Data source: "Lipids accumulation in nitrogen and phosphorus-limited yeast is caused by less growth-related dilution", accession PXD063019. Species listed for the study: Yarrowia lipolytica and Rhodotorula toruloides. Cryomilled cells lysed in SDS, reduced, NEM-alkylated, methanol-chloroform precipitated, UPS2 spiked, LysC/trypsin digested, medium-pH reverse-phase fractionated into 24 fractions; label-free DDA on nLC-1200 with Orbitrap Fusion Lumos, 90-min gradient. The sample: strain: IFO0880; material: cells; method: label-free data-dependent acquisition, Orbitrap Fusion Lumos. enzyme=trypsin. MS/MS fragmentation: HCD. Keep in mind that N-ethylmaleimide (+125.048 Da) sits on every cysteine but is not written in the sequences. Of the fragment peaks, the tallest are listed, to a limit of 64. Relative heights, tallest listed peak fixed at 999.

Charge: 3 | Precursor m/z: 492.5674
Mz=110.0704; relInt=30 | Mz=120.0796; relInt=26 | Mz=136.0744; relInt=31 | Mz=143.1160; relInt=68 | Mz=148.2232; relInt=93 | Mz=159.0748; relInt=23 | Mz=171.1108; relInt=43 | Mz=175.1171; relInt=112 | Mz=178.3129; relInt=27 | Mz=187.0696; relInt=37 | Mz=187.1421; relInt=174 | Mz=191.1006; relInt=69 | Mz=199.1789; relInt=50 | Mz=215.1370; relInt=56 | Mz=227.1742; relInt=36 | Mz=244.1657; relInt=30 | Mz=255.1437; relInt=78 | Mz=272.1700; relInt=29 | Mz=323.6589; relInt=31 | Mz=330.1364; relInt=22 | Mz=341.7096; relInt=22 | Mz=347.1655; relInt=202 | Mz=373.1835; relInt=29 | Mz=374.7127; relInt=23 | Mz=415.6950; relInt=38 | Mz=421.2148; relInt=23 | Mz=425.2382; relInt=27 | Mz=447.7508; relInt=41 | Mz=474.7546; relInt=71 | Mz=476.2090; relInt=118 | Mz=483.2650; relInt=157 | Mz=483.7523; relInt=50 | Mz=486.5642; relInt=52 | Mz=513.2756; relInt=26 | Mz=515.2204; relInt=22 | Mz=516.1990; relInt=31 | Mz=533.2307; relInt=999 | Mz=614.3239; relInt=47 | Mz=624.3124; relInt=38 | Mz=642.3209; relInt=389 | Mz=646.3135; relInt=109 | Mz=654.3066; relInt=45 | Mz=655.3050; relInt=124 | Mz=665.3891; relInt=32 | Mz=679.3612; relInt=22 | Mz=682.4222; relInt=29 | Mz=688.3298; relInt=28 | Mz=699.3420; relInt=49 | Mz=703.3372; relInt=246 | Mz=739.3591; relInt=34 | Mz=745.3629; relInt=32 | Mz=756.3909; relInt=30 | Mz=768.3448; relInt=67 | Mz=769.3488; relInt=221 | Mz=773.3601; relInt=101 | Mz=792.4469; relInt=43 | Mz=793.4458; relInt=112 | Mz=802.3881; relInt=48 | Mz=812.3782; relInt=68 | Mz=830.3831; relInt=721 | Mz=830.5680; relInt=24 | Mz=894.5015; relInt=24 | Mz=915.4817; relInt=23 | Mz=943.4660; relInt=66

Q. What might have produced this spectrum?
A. ERLGGEMGLGEGDR
Confidence: very high

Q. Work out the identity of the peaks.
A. 143.1160 (internal LG-CO); 159.0748 (internal GE-CO); 171.1108 (internal LG); 175.1171 (y1+); 187.0696 (internal GE); 323.6589 (y6++); 330.1364 (y3-NH3+); 347.1655 (y3+); 415.6950 (b8++); 476.2090 (y4+); 486.5642 (precursor-H2O+++); 513.2756 (b5+); 515.2204 (y5-H2O+); 516.1990 (y5-NH3+); 533.2307 (y5+); 614.3239 (a6+); 624.3124 (b6-H2O+); 642.3209 (b6+); 646.3135 (y6+); 703.3372 (y7+); 745.3629 (a7+); 773.3601 (b7+); 802.3881 (a8+); 812.3782 (b8-H2O+); 830.3831 (b8+); 943.4660 (b9+)